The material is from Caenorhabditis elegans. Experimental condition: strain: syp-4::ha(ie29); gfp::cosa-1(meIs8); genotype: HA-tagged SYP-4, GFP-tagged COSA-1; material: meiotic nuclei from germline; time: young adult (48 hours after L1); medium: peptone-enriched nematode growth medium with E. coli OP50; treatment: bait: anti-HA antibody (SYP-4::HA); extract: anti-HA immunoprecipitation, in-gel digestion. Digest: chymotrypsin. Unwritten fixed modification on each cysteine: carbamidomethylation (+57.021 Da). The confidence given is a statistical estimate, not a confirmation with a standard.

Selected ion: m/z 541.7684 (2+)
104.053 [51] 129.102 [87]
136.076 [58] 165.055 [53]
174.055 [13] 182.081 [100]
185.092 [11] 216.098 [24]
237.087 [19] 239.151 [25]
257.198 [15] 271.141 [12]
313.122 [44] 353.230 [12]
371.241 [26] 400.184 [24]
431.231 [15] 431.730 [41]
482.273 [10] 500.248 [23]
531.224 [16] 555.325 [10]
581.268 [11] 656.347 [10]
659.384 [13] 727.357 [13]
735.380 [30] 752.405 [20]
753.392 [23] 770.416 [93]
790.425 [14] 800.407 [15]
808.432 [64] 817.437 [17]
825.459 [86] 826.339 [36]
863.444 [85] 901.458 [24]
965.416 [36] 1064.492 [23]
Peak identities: 182.081: y1 +Y, 313.122: y2 +M, 826.339: y7, 257.198: b2 +KK, 371.241: b3 +N, 555.325: b5 +PS, 770.416: b7 +SQ, 901.458: b8 +M, 353.230: b3-H2O, 752.405: b7-H2O, 753.392: b7-NH3, 400.184: int PSSQ, 531.224: int PSSQM, 104.053: immonium M, 136.076: immonium Y
Matches:
- KKNPSSQMY [0.99]
Modified residues: none
Monoisotopic mass: 1081.5226 Da
Precursor mass error: -0.4 ppm
Intensity explained: 42%
Bonds covered: 5 of 8
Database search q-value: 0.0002
Measured neutral mass: 1081.522 Da
Peptide ends: one end was not made by the enzyme